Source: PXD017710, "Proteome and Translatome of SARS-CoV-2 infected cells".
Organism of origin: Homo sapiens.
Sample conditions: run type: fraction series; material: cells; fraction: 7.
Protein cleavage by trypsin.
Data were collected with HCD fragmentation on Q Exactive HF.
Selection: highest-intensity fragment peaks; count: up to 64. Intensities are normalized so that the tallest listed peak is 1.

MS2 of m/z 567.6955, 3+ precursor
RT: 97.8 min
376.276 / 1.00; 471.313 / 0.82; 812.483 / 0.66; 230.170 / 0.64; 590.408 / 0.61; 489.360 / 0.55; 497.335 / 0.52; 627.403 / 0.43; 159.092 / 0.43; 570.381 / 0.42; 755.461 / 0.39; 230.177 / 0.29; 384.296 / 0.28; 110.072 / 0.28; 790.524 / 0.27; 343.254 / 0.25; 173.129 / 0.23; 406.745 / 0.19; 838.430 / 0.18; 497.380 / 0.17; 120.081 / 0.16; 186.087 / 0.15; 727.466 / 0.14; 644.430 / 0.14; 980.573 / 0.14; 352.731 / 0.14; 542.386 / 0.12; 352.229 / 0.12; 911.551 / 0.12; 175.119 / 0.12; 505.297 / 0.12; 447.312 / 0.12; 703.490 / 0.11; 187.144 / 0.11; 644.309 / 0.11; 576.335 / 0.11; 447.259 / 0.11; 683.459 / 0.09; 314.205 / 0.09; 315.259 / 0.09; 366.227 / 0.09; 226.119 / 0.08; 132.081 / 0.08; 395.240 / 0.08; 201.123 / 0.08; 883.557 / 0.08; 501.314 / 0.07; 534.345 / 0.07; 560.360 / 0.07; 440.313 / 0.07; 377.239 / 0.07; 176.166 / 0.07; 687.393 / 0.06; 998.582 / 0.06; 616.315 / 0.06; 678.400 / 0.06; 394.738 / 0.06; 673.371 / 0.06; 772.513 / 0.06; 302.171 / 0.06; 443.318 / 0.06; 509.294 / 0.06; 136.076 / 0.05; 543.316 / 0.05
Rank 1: [TMT6plex]-LQVGQGVSLTLK[TMT6plex]
Match probability: 0.99
Mass error: +2.6 ppm
Matched intensity: 60%
Protein match: Protein RRP5 homolog (PDCD11, Q14690)
Species: Homo sapiens
Measured neutral mass: 1700.065 Da
Fragment ions:
173.129,SL-CO internal
186.087,GQ internal
201.123,SL internal
230.170,cleaved tag
302.171,SLT internal
315.259,a1
343.254,b1
376.276,y1
443.318,a2
471.313,b2
489.360,y2
542.386,a3
570.381,b3
590.408,y3
627.403,b4
703.490,y4
727.466,a5
755.461,b5
772.513,y5-H2O
790.524,y5
812.483,b6
883.557,a7
911.551,b7
980.573,b8-H2O
998.582,b8
Further peaks fit a co-eluting peptide: [TMT6plex]-FQAFDWGSSAK[TMT6plex], 3+, precursor 567.97. Ions: y2 447.312, b2 505.297, y3 534.345, b3 576.335, y5 678.400, b5 838.430